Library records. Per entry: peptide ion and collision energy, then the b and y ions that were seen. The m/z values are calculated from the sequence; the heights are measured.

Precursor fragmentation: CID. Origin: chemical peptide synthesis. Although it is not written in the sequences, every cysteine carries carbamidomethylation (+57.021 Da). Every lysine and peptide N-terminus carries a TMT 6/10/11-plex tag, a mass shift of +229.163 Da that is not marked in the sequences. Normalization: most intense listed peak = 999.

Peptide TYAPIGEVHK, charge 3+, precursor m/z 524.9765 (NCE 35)
(513.33, 999) [y2]
(376.28, 639) [y1]
(257.17, 450) [y2 2+]
(565.32, 350) [b3]
(961.52, 340) [b7]
(494.28, 270) [b2]
(399.74, 230) [y5 2+]
(306.71, 220) [y3 2+]
(775.46, 210) [b5]
(599.33, 200) [b9 2+]
(1060.59, 200) [b8]
(612.40, 160) [y3]
(331.22, 140) [b1]
(504.81, 140) [y7 2+]
(832.48, 120) [b6]
(798.47, 110) [y5]
(456.28, 30) [y6 2+]
(621.86, 30) [y9 2+]
(741.45, 30) [y4]
(371.23, 20) [y4 2+]
(540.32, 20) [y8 2+]
(662.37, 20) [b4]
(911.55, 20) [y6]

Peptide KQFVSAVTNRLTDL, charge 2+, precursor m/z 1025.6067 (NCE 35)
(960.06, 999) [b13 2+]
(961.62, 90) [b4]
(795.48, 50) [b10 2+]
(902.55, 40) [b12 2+]
(587.43, 30) [b1]
(862.56, 30) [b3]
(1089.59, 30) [y10]
(609.88, 20) [b7 2+]
(715.49, 20) [b2]
(731.40, 20) [y6]
(832.45, 20) [y7]
(852.02, 20) [b11 2+]
(1002.56, 20) [y9]
(1048.66, 20) [b5]
(1119.69, 20) [b6]
(1218.76, 20) [b7]
(1335.73, 20) [y12]
(1463.79, 20) [y13]
(931.52, 10) [y8]
(1188.66, 10) [y11]

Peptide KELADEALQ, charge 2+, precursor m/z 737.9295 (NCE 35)
(664.89, 999) [b8 2+]
(608.35, 899) [b7 2+]
(508.31, 619) [b5 2+]
(572.83, 330) [b6 2+]
(1328.78, 70) [b8]
(1215.70, 60) [b7]
(716.47, 40) [b2]
(1015.62, 40) [b5]
(1144.66, 40) [b6]
(587.43, 30) [b1]
(260.16, 20) [y2]
(450.80, 20) [b4 2+]
(829.55, 20) [b3]
(900.59, 20) [b4]

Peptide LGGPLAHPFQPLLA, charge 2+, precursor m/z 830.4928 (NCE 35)
(785.97, 999) [b13 2+]
(624.36, 609) [b10 2+]
(729.43, 500) [b12 2+]
(875.53, 350) [b7]
(738.47, 160) [b6]
(1247.71, 120) [b10]
(560.33, 80) [b9 2+]
(1119.65, 70) [b9]
(672.88, 60) [b11 2+]
(413.28, 50) [y4]
(438.27, 50) [b7 2+]
(667.43, 40) [b5]
(457.30, 20) [b3]
(461.76, 20) [y8 2+]
(922.51, 20) [y8]
(1317.73, 20) [y13]
(343.25, 10) [b1]
(400.28, 10) [b2]
(541.33, 10) [y5]
(659.37, 10) [y13 2+]
(1203.69, 10) [y11]
(1260.71, 10) [y12]

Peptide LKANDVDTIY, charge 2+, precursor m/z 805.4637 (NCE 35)
(607.86, 999) [b7 2+]
(658.38, 839) [b8 2+]
(714.93, 629) [b9 2+]
(500.81, 320) [b5 2+]
(700.51, 170) [b2]
(550.35, 90) [b6 2+]
(771.55, 30) [b3]
(1000.62, 30) [b5]
(1214.71, 30) [b7]
(343.25, 20) [b1]
(1099.69, 20) [b6]
(1315.76, 20) [b8]
(725.34, 10) [y6]
(885.59, 10) [b4]
(1267.67, 10) [y9]